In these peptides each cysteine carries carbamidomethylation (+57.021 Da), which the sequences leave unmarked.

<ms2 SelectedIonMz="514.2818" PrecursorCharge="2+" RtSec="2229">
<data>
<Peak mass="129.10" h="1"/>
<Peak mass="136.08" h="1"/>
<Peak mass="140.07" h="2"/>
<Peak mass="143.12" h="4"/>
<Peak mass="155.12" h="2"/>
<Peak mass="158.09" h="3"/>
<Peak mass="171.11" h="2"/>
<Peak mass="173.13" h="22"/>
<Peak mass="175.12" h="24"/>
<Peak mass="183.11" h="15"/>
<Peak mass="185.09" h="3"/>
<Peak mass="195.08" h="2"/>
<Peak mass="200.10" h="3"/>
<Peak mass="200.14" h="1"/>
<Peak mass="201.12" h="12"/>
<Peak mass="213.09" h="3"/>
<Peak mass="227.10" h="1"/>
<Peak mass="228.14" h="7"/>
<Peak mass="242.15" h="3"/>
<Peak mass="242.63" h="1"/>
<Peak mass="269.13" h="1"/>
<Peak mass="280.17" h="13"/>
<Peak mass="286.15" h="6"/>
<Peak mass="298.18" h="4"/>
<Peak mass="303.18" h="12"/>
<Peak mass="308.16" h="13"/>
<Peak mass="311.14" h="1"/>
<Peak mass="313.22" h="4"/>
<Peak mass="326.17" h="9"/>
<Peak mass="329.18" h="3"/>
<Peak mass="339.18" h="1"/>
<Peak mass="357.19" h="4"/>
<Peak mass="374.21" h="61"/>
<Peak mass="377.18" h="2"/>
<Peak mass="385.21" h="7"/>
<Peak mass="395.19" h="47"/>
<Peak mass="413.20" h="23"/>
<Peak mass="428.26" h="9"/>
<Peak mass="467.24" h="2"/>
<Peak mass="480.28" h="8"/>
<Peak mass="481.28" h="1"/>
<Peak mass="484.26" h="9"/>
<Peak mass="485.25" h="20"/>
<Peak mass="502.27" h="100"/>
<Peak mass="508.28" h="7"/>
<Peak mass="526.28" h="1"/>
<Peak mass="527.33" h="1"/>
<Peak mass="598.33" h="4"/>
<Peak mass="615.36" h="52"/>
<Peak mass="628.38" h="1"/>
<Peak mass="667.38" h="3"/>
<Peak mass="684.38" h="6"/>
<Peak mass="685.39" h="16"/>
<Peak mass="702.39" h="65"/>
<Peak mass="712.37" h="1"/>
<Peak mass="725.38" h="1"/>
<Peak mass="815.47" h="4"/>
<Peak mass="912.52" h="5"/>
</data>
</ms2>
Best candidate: [Gln->pyro-Glu]-QTLSLQAQR (confident, 99%)
Elemental formula: C43H74N14O15
Error: +3.1 ppm
Bond coverage: 7 of 8
Precursor neutral mass: 1026.549 Da
Residues whose order the peaks leave open: Q1-T2
Identified fragments: 175.12 = y1 | 303.18 = y2 | 374.21 = y3 | 502.27 = y4 | 615.36 = y5 | 702.39 = y6 | 815.47 = y7 | 213.09 = b2 | 326.17 = b3 | 413.20 = b4 | 526.28 = b5 | 725.38 = b7 | 158.09 = y1-NH3 | 286.15 = y2-NH3 | 357.19 = y3-NH3 | 484.26 = y4-H2O | 485.25 = y4-NH3 | 598.33 = y5-NH3 | 684.38 = y6-H2O | 195.08 = b2-H2O | 308.16 = b3-H2O | 395.19 = b4-H2O | 508.28 = b5-H2O | 185.09 = a2 | 298.18 = a3 | 385.21 = a4 | 173.13 = int(LS-CO) | 183.11 = int(LS-H2O) | 200.10 = int(QA) | 201.12 = int(LS) | 242.15 = int(LQ) | 329.18 = int(SLQ)

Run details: In terms of species, the sample is from Homo sapiens. Digestion: trypsin. The data were collected using HCD fragmentation.